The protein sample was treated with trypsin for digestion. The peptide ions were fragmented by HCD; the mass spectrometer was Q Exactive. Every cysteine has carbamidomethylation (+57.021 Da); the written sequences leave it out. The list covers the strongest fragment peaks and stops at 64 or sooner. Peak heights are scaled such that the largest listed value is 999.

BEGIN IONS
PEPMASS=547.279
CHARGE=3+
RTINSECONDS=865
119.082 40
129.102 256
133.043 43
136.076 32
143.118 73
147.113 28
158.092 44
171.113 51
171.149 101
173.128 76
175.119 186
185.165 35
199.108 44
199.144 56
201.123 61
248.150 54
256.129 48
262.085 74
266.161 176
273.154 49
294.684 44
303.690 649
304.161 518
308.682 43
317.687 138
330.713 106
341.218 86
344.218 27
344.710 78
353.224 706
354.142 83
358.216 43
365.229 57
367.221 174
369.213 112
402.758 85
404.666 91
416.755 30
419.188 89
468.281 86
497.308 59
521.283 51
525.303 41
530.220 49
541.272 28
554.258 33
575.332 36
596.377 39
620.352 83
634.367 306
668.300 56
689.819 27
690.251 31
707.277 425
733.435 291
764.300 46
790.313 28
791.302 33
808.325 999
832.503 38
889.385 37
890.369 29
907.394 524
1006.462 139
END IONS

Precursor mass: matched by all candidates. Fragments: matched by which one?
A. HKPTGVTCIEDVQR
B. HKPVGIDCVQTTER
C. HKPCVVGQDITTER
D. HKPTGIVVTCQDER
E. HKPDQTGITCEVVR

It is D, HKPTGIVVTCQDER. Series b and y, matched ions: 4 for A, 3 for B, 3 for C, 17 for D and 2 for E.

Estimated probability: 99%
Interpreted peaks: y6 808.33; y7 907.39; y2 304.16; y5 707.28; b6 634.37; b7 733.44; y1 175.12; b2 266.16; b7^2+ 367.22; y8 1006.46; b6^2+ 317.69; internal PTGI 369.21; internal VV-CO 171.15; y6^2+ 404.67; y3 419.19; internal PTGIV 468.28; y5^2+ 354.14; internal VT-CO 173.13; internal TC 262.09; internal GI-CO 143.12; internal VT 201.12; internal VV 199.14; b2-H2O 248.15; internal GI 171.11; b5 521.28; y4-NH3 530.22; internal PTG 256.13; internal PT 199.11; y1-NH3 158.09; b6-H2O^2+ 308.68; b7-H2O^2+ 358.22; C(cam) immonium 133.04; b8 832.50; y7-H2O 889.39; y6-NH3 791.30; y5-NH3 690.25; b8^2+ 416.76; y7-NH3 890.37; precursor-H2O^3+ 541.27; y6-H2O 790.31